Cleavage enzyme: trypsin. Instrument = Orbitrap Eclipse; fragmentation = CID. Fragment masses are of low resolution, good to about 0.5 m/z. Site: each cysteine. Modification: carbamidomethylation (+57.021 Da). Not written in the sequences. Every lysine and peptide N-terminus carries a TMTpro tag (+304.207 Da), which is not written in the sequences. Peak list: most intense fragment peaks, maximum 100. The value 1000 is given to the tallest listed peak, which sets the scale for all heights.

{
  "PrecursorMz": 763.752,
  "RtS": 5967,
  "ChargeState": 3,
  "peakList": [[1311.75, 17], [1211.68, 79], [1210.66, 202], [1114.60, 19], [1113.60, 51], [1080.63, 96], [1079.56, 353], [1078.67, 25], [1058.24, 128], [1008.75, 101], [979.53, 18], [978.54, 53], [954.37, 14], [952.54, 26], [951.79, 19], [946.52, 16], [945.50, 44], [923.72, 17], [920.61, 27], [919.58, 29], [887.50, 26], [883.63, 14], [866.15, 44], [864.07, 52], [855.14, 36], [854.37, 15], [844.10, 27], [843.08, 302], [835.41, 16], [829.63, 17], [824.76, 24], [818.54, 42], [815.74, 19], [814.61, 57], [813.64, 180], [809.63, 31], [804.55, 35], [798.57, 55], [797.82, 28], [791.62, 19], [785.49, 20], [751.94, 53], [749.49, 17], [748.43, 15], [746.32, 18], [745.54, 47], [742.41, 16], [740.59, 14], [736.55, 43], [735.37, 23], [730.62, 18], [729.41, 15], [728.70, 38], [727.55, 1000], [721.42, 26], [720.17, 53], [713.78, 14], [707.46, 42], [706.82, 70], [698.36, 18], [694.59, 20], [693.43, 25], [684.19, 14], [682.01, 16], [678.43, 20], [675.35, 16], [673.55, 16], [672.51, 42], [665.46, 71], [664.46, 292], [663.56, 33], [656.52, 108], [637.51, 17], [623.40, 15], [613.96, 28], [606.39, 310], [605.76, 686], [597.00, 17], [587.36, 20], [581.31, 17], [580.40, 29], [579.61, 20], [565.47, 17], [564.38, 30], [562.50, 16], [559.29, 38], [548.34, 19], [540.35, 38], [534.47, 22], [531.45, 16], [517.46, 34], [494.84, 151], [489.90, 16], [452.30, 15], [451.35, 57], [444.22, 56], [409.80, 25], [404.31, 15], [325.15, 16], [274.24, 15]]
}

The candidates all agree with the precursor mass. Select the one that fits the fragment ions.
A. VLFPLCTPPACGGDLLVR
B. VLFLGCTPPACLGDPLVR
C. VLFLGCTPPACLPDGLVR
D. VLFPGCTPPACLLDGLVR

Answer: D, VLFPGCTPPACLLDGLVR.

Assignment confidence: very strong
Ion assignments:
444.22  y4
517.46  b2
559.29  y5
605.76  y11++
656.52  y12++
664.46  b3
665.46  b3 M+1
672.51  y6
673.55  y6 M+1
727.55  y13-H2O++
736.55  y13++
785.49  y7
813.64  y15++
818.54  b5
866.15  b13++
945.50  y8
946.52  y8 M+1
978.54  b6
979.53  b6 M+1
1008.75  b16++
1058.24  b17++
1079.56  b7
1080.63  b7 M+1
1113.60  y10
1114.60  y10 M+1
1210.66  y11
1211.68  y11 M+1